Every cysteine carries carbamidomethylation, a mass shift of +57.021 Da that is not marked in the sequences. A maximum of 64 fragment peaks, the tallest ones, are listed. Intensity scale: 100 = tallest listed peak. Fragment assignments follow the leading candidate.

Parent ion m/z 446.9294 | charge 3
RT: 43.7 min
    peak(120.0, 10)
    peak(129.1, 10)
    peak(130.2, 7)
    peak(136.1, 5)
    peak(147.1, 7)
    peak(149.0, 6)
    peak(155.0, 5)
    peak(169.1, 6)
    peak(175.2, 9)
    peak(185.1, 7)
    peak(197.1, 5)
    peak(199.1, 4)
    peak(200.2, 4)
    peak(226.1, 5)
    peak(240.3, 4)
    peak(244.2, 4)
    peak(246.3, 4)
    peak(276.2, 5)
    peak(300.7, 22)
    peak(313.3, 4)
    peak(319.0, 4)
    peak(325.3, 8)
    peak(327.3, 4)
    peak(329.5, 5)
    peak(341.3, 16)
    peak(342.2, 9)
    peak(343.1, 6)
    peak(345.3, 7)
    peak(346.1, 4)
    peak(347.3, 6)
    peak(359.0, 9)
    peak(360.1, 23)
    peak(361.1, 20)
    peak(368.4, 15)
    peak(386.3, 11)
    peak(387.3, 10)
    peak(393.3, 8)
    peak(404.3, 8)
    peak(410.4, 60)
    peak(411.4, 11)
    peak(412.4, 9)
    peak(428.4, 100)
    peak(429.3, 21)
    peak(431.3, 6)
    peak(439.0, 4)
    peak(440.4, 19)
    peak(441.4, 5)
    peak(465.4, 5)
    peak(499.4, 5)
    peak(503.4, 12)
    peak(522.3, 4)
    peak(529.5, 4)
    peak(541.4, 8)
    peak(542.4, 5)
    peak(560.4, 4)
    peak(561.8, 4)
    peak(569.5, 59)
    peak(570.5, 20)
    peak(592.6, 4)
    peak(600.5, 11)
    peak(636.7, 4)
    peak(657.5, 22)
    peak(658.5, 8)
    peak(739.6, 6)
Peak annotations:
- 276.2: y2+
- 404.3: y3+
- 503.4: y4+
- 600.5: y5+
- 657.5: y6+
- 329.5: y6++
- 341.3: b3+
- 440.4: b4+
- 569.5: b5+
- 739.6: b7+
- 313.3: a3+
- 129.1: a1+ or y1-H2O+
- 441.4: b4+ 13C
- 570.5: b5+ 13C
- 658.5: y6+ 13C
Leading candidate: RLAVELGPVQEK
Probability correct: 99%
Calculated mass: 1337.7667 Da | Error: -0.2 ppm | Matched intensity: 29% | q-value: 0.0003 | Residues the ladder does not order: R1-A3, E11-K12

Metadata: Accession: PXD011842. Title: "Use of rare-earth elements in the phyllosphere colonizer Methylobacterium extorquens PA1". The sample analysed here came from Methylorubrum extorquens PA1. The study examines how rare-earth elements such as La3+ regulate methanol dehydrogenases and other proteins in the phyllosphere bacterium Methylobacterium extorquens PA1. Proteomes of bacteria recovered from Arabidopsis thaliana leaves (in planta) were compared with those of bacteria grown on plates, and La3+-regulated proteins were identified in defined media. The sample: strain: PA1; material: bacterial cells. Peptides were generated by digestion with trypsin. Acquisition details: instrument Orbitrap Fusion, fragmentation HCD. The fragment scans are low resolution (about ±0.5 m/z).